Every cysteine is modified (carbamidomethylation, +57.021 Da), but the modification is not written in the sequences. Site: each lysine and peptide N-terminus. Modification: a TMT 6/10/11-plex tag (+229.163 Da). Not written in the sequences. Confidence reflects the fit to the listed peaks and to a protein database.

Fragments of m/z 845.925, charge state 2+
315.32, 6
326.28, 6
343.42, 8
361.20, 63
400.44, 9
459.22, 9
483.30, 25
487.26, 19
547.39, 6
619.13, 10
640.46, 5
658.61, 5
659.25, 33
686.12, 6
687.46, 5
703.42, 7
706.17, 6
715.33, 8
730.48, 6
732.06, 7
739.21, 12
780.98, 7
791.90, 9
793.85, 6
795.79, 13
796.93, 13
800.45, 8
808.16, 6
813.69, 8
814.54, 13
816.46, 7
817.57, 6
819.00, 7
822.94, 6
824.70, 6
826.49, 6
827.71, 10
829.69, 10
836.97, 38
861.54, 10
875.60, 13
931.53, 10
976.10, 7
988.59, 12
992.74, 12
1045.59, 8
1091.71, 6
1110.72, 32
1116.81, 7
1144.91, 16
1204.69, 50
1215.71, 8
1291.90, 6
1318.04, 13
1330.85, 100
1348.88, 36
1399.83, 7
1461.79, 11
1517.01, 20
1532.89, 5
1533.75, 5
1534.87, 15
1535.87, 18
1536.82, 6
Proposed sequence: LGSPMCIGVADGER
How sure: confident, 99%
Other possibilities: none
PTMs: only the fixed ones
Chemical formula: C67[13C]4H120N19[15N]O23S2
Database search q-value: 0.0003
Organism: Paratrimastix pyriformis
Precursor neutral mass: 1689.835 Da
Marked peaks:
- 1330.85: b11
- 361.20: y3
- 1204.69: y11
- 836.97: prec-H2O^2
- 1348.88: y13
- 1517.01: b13
- 487.26: b3
- 1144.91: b9
- 875.60: b6
- 988.59: b7
- 459.22: y4-NH3 or a3
- 400.44: b2
- 1045.59: b8
- 1215.71: b10
- 816.46: y8
- 703.42: y7
- 1116.81: a9
- 315.32: a1
- 1291.90: y12
- 547.39: y5
- 687.46: a5

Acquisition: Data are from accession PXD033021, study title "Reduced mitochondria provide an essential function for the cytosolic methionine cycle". The sample originates from Paratrimastix pyriformis. Conditions of this sample: material: cells; tmt channels: differential centrifugation subcellular fractions (LOPIT). Enzyme used for proteolysis: trypsin. The peptide ions were fragmented by CID; the mass spectrometer was Orbitrap Fusion. Low-resolution MS/MS; allow 0.5 m/z on fragment masses.